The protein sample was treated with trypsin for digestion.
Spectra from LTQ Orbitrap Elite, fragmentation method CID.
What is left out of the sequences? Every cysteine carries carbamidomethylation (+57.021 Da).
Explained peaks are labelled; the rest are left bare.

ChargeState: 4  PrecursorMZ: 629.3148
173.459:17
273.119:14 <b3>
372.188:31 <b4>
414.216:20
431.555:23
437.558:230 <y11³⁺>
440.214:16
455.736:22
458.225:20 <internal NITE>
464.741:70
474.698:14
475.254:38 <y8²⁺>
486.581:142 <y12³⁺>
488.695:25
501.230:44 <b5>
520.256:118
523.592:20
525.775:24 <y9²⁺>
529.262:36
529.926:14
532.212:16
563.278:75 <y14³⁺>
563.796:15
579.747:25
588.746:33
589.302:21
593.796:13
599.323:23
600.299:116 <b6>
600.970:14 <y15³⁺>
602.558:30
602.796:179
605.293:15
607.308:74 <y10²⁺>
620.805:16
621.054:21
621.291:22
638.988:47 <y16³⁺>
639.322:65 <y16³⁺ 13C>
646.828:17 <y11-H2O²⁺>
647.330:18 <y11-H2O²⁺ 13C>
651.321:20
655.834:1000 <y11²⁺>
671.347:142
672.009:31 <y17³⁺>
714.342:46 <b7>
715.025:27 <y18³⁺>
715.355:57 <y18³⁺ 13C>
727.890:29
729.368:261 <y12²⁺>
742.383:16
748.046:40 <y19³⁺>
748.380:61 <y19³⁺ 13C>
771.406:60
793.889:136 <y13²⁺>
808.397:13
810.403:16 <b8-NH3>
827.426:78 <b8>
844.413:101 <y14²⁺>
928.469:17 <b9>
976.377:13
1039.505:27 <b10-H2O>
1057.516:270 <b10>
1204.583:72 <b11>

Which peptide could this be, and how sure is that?
SGQVEVNITEFPYTPTPEHGRR (confident)

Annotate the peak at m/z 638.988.
What appears at m/z 638.988 is y16³⁺, namely the last 16 residues (NITEFPYTPTPEHGRR), charge 3+.

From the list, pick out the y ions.
y8, y9, y10, y11, y12, y13, y14, y15, y16, y17, y18 and y19.

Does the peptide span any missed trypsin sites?
1 missed, following R21.